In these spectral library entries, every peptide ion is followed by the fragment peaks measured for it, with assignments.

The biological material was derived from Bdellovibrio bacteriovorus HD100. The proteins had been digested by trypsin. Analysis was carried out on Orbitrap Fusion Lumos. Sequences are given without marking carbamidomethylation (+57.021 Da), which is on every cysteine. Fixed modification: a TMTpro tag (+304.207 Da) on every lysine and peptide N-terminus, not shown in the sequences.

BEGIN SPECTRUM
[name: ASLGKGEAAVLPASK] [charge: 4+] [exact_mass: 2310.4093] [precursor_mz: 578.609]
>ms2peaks
226.819 / 10
230.170 / 3
233.179 / 3
258.108 / 3 "internal-GEA"
305.214 / 6 "whole tag"
317.198 / 5
344.719 / 5 "y4-H2O 2+"
353.724 / 33 "y4 2+"
355.900 / 4
357.067 / 3
376.251 / 8 "b1"
388.288 / 6
411.919 / 4
417.923 / 5
435.598 / 7
441.602 / 12
451.319 / 18 "y1"
463.283 / 10 "b2"
472.778 / 16
490.331 / 7 "internal-GK"
533.349 / 28 "b5 2+"
538.351 / 44 "y2"
561.367 / 10
561.860 / 23 "b6 2+"
562.354 / 29
609.388 / 28 "y3"
626.381 / 34 "b7 2+"
661.899 / 47 "b8 2+"
683.420 / 12
697.417 / 100 "b9 2+"
706.441 / 75 "y4"
732.955 / 10
746.952 / 48 "b10 2+"
786.903 / 6
787.402 / 15
803.492 / 7 "b11 2+"
819.524 / 3 "y5"
1233.694 / 4
1332.768 / 3
1413.663 / 3
END SPECTRUM
Probability correct: 0.99